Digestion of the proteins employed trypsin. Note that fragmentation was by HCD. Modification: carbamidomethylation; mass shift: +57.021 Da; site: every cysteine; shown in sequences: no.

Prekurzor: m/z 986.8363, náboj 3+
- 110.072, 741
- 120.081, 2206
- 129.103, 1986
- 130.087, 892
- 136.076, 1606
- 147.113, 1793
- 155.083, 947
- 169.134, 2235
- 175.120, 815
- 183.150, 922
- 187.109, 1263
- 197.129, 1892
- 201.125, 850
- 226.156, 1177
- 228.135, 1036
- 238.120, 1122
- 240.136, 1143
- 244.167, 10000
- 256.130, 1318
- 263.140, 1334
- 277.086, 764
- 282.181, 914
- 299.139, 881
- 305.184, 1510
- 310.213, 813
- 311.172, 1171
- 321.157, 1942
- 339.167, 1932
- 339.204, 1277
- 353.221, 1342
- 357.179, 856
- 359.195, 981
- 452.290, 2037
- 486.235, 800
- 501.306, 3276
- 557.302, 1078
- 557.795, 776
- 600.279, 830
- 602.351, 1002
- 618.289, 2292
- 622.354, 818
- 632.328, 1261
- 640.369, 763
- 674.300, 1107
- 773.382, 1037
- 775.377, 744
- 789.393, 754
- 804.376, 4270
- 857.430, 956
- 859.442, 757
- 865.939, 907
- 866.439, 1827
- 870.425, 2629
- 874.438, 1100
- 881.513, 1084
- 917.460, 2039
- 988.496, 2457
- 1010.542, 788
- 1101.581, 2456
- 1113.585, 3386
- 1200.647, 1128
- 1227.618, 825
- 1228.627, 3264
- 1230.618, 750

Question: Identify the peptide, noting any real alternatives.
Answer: LPAAVSTLQEM[Oxidation]APGTTFNPVIGDSSVDPK [99%]

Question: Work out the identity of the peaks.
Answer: 120.081 is immonium F | 129.103 is y1-H2O | 130.087 is y1-NH3 | 147.113 is y1 | 155.083 is internal PG | 169.134 is internal PV-CO | 183.150 is a2 | 187.109 is internal VS | 197.129 is internal PV | 226.156 is y2-H2O | 238.120 is internal PGT-H2O | 240.136 is internal PAA | 244.167 is y2 | 256.130 is internal PGT | 277.086 is internal EM[Oxidation] | 282.181 is b3 | 310.213 is internal PVI | 311.172 is internal NPV | 339.204 is internal PAAV | 353.221 is b4 | 357.179 is internal PGTT | 359.195 is y3 | 452.290 is b5 | 557.302 is y11^2+ | 618.289 is internal PGTTFN | 622.354 is b7-H2O | 632.328 is y6 | 640.369 is b7 | 804.376 is y8 | 857.430 is y17-NH3^2+ | 865.939 is y17^2+ | 866.439 is y17^2+ isotope | 881.513 is b9 | 917.460 is y9 | 1113.585 is y11 | 1227.618 is y12 | 1228.627 is b12

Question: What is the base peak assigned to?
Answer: The peak at m/z 244.167 comes from y2, that is, the last 2 residues (PK), charge 1+.